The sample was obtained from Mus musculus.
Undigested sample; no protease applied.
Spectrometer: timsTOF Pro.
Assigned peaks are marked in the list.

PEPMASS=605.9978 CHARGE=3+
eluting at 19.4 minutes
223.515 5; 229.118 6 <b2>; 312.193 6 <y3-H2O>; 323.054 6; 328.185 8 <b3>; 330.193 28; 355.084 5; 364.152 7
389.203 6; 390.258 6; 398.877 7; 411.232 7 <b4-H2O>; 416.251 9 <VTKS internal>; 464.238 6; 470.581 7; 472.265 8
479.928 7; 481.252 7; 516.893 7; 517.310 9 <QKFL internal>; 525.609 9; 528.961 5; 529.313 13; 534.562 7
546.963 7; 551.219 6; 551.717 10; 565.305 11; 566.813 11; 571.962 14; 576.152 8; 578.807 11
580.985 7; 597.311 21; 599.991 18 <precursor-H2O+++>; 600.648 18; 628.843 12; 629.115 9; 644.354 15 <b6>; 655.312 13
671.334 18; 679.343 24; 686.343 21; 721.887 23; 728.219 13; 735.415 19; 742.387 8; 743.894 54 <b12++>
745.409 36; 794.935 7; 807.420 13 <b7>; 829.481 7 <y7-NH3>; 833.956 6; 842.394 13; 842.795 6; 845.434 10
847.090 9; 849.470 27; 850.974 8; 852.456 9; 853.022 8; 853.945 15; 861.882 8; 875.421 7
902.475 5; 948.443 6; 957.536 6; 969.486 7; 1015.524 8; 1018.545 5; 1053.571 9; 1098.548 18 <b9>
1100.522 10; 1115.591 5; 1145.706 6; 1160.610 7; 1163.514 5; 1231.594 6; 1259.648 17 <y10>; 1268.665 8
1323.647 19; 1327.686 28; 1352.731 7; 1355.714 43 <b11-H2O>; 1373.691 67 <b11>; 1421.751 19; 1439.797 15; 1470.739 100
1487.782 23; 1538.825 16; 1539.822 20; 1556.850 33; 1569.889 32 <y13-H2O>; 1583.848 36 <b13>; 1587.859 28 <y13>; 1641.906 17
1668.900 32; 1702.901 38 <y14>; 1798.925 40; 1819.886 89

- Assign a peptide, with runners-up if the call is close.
  1. IDVTKSYYQKFLPLT [99%]